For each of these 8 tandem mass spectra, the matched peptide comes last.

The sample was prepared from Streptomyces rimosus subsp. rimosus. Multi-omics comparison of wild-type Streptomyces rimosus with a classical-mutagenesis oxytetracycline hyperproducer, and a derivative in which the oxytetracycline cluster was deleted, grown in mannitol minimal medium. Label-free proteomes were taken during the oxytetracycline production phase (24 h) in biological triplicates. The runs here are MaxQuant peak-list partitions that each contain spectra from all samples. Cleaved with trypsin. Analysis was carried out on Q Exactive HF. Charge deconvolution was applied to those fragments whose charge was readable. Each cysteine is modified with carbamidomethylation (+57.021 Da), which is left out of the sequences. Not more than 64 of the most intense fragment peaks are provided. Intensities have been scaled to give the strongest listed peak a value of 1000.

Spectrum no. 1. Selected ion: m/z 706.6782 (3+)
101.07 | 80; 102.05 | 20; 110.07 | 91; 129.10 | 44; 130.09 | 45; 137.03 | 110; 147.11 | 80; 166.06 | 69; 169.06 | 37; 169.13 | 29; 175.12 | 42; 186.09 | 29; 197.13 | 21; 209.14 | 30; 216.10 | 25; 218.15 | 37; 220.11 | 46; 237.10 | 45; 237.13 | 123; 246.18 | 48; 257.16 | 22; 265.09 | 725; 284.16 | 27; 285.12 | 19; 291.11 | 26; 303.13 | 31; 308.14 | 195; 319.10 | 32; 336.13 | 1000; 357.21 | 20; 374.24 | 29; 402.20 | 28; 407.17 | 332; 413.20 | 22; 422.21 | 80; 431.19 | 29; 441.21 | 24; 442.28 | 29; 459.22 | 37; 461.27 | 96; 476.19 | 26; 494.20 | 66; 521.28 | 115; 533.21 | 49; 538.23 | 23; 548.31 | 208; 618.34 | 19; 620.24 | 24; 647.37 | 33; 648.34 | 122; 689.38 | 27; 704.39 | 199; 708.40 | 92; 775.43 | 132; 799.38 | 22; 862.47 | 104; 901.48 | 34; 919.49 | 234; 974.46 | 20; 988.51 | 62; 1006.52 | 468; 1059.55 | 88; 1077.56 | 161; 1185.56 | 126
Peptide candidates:
1. VHGGAVPVSEPSSHEPGFEAK, probability 90%
Molecular formula: C93H140N26O31 | Measured neutral mass: 2117.013 Da
Fragment annotation:
* 147.11 = y1+
* 218.15 = y2+
* 648.34 = y6+
* 1185.56 = y11+
* 799.38 = y15++
* 237.13 = b2+
* 422.21 = b5+
* 521.28 = b6+
* 618.34 = b7+
* 129.10 = y1-H2O+
* 130.09 = y1-NH3+
* 209.14 = a2+
* 102.05 = Imm-E
* 110.07 = Imm-H

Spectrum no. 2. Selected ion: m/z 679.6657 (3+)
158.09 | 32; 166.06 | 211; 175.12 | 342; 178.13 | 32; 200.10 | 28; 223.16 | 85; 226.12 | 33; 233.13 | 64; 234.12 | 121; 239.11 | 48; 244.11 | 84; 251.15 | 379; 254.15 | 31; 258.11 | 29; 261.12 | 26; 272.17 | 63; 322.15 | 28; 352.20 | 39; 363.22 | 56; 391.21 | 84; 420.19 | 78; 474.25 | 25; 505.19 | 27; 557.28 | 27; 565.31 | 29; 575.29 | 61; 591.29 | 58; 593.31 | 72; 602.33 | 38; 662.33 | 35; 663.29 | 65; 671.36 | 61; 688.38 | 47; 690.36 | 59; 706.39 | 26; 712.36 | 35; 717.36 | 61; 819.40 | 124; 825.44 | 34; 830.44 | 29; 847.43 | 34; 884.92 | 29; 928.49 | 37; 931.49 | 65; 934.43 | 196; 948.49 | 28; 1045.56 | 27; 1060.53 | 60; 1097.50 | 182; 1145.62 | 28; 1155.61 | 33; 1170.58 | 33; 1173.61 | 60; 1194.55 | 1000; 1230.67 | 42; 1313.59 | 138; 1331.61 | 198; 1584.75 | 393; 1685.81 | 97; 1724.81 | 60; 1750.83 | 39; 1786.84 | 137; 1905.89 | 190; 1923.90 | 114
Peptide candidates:
1. IHTTPGVHPYDEVTWER, probability 99%
Molecular formula: C92H133N25O28 | Measured neutral mass: 2035.975 Da
Fragment annotation:
* 175.12 = y1+
* 591.29 = y4+
* 690.36 = y5+
* 819.40 = y6+
* 934.43 = y7+
* 1097.50 = y8+
* 1194.55 = y9+
* 1331.61 = y10+
* 1584.75 = y13+
* 1685.81 = y14+
* 1786.84 = y15+
* 1923.90 = y16+
* 251.15 = b2+
* 352.20 = b3+
* 706.39 = b7+
* 158.09 = y1-NH3+
* 1313.59 = y10-H2O+
* 884.92 = y15-H2O++
* 1905.89 = y16-H2O+
* 688.38 = b7-H2O+
* 825.44 = b8-H2O+
* 223.16 = a2+
* 233.13 = internal PY-CO
* 239.11 = internal HT
* 254.15 = internal PGV
* 261.12 = internal PY
* 391.21 = internal PGVH
* 505.19 = internal PYDE

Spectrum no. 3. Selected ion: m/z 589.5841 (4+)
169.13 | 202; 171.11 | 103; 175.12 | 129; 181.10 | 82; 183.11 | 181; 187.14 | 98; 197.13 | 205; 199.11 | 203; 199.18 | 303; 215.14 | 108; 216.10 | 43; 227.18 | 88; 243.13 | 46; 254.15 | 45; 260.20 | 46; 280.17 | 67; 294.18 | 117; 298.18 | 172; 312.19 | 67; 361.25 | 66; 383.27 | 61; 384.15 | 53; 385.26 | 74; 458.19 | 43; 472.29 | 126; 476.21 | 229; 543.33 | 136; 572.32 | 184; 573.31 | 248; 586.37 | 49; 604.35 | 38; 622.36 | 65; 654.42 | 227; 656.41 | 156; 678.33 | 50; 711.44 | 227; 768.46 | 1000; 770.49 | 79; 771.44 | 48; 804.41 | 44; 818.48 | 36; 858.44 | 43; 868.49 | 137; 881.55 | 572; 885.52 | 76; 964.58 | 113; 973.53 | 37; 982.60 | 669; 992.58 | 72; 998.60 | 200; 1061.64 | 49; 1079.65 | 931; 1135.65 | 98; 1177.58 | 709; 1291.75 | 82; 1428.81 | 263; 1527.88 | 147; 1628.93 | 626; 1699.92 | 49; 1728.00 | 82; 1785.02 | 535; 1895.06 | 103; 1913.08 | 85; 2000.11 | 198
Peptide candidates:
1. LLESQGVTVHRPVAPDLASPLR, probability 99%
Molecular formula: C104H175N31O31 | Measured neutral mass: 2354.307 Da
Fragment annotation:
* 175.12 = y1+
* 385.26 = y3+
* 472.29 = y4+
* 543.33 = y5+
* 656.41 = y6+
* 771.44 = y7+
* 868.49 = y8+
* 1135.65 = y11+
* 1291.75 = y12+
* 1428.81 = y13+
* 1527.88 = y14+
* 1628.93 = y15+
* 1728.00 = y16+
* 1785.02 = y17+
* 1913.08 = y18+
* 2000.11 = y19+
* 227.18 = b2+
* 1699.92 = b16+
* 1895.06 = y18-H2O+
* 199.18 = a2+
* 280.17 = internal SPL-H2O
* 298.18 = internal SPL

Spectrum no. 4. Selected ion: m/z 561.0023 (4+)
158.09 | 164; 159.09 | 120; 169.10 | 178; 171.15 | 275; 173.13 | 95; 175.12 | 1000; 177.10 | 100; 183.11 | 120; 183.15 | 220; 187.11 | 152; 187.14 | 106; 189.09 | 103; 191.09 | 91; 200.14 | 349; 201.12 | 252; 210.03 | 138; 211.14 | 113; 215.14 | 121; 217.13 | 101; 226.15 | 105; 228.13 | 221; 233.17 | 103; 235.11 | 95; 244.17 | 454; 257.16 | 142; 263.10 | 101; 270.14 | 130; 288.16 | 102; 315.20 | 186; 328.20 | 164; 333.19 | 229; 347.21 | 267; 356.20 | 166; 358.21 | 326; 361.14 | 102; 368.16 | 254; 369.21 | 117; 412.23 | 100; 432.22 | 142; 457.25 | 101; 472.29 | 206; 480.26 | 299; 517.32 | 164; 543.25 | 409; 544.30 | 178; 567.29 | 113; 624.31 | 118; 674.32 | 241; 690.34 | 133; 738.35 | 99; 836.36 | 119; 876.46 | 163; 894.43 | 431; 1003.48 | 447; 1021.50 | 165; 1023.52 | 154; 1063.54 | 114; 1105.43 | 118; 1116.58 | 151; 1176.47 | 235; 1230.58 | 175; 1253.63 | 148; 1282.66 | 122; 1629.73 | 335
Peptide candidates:
1. MENETHYAEAVIDNGSFGTR, probability 90%
Molecular formula: C94H141N27O35S | Measured neutral mass: 2239.980 Da
Fragment annotation:
* 175.12 = y1+
* 333.19 = y3+
* 480.26 = y4+
* 567.29 = y5+
* 624.31 = y6+
* 738.35 = y7+
* 1105.43 = b9+
* 1176.47 = b10+
* 158.09 = y1-NH3+
* 836.36 = y8-NH3+
* 368.16 = internal ETH

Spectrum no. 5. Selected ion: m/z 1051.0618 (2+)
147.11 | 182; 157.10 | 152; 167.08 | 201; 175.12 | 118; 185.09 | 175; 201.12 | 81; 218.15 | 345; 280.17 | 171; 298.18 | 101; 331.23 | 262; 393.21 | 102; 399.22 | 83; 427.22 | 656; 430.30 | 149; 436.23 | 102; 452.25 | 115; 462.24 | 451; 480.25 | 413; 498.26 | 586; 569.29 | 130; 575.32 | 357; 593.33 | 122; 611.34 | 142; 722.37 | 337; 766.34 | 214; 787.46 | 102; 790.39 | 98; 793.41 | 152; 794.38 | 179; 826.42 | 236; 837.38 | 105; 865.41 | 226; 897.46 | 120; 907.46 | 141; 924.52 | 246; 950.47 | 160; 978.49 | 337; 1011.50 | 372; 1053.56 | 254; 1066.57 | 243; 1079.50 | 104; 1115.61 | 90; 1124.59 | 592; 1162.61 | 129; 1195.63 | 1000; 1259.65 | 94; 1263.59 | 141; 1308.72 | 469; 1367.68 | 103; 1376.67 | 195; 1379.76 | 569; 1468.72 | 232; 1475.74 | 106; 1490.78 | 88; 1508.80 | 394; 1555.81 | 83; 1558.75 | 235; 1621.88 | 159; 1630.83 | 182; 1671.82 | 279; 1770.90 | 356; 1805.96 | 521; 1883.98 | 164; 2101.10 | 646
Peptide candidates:
1. [-17.0265]-QIAPSLEAIAAEHDEIVIAK, probability 99%
Molecular formula: C94H153N23O31 | Measured neutral mass: 2100.109 Da
Fragment annotation:
* 147.11 = y1+
* 218.15 = y2+
* 331.23 = y3+
* 430.30 = y4+
* 787.46 = y7+
* 924.52 = y8+
* 1053.56 = y9+
* 1124.59 = y10+
* 1195.63 = y11+
* 1308.72 = y12+
* 1379.76 = y13+
* 1508.80 = y14+
* 1621.88 = y15+
* 1805.96 = y17+
* 393.21 = b4+
* 480.25 = b5+
* 593.33 = b6+
* 722.37 = b7+
* 793.41 = b8+
* 1558.75 = b15+
* 1671.82 = b16+
* 1770.90 = b17+
* 1883.98 = b18+
* 201.12 = y2-NH3+
* 1490.78 = y14-H2O+
* 462.24 = b5-H2O+
* 575.32 = b6-H2O+
* 452.25 = a5+
* 157.10 = internal PS-CO
* 167.08 = internal PS-H2O
* 185.09 = internal PS
* 280.17 = internal PSL-H2O
* 298.18 = internal PSL
* 427.22 = internal PSLE
* 498.26 = internal PSLEA
* 611.34 = internal PSLEAI

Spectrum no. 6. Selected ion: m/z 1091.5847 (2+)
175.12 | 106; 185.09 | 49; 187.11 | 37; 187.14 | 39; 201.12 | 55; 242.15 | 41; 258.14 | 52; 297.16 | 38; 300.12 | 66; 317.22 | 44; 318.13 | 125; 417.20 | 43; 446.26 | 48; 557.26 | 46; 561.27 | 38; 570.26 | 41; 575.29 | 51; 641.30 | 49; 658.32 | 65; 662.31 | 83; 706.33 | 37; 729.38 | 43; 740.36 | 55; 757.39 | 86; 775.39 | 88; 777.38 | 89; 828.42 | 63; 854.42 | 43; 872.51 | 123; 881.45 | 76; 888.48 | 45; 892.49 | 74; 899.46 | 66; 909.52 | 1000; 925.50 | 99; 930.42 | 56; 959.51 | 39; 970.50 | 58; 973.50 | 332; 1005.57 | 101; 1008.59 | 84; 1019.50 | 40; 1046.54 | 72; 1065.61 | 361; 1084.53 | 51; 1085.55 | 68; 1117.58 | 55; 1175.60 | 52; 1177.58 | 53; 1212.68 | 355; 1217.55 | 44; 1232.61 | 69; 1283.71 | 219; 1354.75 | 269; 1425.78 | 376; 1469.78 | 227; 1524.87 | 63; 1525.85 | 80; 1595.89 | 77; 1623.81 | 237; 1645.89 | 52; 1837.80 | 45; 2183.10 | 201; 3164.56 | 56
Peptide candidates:
1. ANAATSAAVAAAFGVPPQVALER, probability 90%
Molecular formula: C96H156N28O30 | Measured neutral mass: 2181.155 Da
Fragment annotation:
* 175.12 = y1+
* 909.52 = y8+
* 1008.59 = y9+
* 1065.61 = y10+
* 1212.68 = y11+
* 1283.71 = y12+
* 1354.75 = y13+
* 1425.78 = y14+
* 1524.87 = y15+
* 1595.89 = y16+
* 658.32 = b8+
* 757.39 = b9+
* 828.42 = b10+
* 899.46 = b11+
* 970.50 = b12+
* 1117.58 = b13+
* 892.49 = y8-NH3+
* 570.26 = b7-NH3+
* 740.36 = b9-NH3+
* 881.45 = b11-H2O+
* 242.15 = internal AAV

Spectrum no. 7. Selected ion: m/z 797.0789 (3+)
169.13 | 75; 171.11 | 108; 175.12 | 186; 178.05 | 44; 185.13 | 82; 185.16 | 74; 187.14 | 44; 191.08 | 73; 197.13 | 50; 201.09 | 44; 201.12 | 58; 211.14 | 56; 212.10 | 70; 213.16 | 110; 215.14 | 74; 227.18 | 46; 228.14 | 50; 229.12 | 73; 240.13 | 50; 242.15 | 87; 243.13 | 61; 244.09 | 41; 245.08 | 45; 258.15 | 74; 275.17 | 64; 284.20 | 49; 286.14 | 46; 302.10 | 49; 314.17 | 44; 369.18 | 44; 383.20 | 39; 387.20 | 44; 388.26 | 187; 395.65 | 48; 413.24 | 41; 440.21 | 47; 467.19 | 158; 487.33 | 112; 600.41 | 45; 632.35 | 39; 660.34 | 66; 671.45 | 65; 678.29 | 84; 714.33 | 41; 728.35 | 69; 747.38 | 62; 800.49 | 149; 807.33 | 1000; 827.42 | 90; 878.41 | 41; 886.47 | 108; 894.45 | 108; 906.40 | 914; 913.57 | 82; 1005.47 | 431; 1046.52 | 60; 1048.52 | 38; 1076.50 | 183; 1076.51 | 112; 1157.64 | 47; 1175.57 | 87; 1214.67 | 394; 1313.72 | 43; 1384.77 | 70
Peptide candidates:
1. HDVDPNEVVAVGDEIEALVLQK, probability 99%
Molecular formula: C104H169N27O37 | Measured neutral mass: 2388.215 Da
Fragment annotation:
* 275.17 = y2+
* 388.26 = y3+
* 487.33 = y4+
* 600.41 = y5+
* 671.45 = y6+
* 800.49 = y7+
* 913.57 = y8+
* 1157.64 = y10+
* 1214.67 = y11+
* 1313.72 = y12+
* 1384.77 = y13+
* 467.19 = b4+
* 678.29 = b6+
* 807.33 = b7+
* 906.40 = b8+
* 1005.47 = b9+
* 1076.50 = b10+
* 1175.57 = b11+
* 258.15 = y2-NH3+
* 395.65 = b7-NH3++
* 171.11 = internal VA
* 185.13 = internal AL
* 185.16 = internal LV-CO
* 201.09 = internal EA
* 201.12 = internal EV-CO
* 212.10 = internal PN
* 213.16 = internal LV
* 215.14 = internal EI-CO
* 228.14 = internal AVG
* 229.12 = internal EV
* 242.15 = internal LQ
* 243.13 = internal EI
* 244.09 = internal NE
* 245.08 = internal DE
* 284.20 = internal ALV
* 302.10 = internal GDE
* 314.17 = internal IEA
* 413.24 = internal EALV
* 440.21 = internal PNEV

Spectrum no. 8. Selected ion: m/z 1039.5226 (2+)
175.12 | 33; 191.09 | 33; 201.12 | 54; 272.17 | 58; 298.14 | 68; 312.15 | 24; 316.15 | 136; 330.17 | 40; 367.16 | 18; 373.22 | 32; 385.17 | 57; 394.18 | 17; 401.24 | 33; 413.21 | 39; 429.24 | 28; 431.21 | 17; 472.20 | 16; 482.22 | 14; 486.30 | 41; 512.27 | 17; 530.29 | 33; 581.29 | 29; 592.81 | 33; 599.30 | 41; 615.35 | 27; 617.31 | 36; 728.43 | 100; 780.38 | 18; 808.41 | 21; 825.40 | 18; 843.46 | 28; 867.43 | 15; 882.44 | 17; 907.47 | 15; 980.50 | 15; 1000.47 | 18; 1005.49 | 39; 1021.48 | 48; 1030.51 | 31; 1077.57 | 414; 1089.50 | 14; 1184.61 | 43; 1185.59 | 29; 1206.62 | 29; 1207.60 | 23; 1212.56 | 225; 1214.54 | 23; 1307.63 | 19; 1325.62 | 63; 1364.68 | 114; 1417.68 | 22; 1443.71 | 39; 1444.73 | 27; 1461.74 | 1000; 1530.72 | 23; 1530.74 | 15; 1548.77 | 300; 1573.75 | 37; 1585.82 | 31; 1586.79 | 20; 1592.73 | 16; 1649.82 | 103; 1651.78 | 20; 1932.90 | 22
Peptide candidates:
1. VTDLTSPGTEPHDLELTPR, probability 99%
Molecular formula: C89H144N24O33 | Measured neutral mass: 2077.031 Da
Fragment annotation:
* 175.12 = y1+
* 272.17 = y2+
* 373.22 = y3+
* 486.30 = y4+
* 615.35 = y5+
* 728.43 = y6+
* 843.46 = y7+
* 980.50 = y8+
* 1077.57 = y9+
* 1206.62 = y10+
* 1364.68 = y12+
* 1461.74 = y13+
* 1548.77 = y14+
* 1649.82 = y15+
* 825.40 = y15++
* 201.12 = b2+
* 316.15 = b3+
* 429.24 = b4+
* 530.29 = b5+
* 617.31 = b6+
* 1592.73 = b15+
* 1443.71 = y13-H2O+
* 1444.73 = y13-NH3+
* 1530.74 = y14-H2O+
* 298.14 = b3-H2O+
* 512.27 = b5-H2O+
* 599.30 = b6-H2O+
* 401.24 = a4+
* 1030.51 = precursor-H2O++
* 312.15 = internal TDL-H2O
* 330.17 = internal TDL
* 385.17 = internal PGTE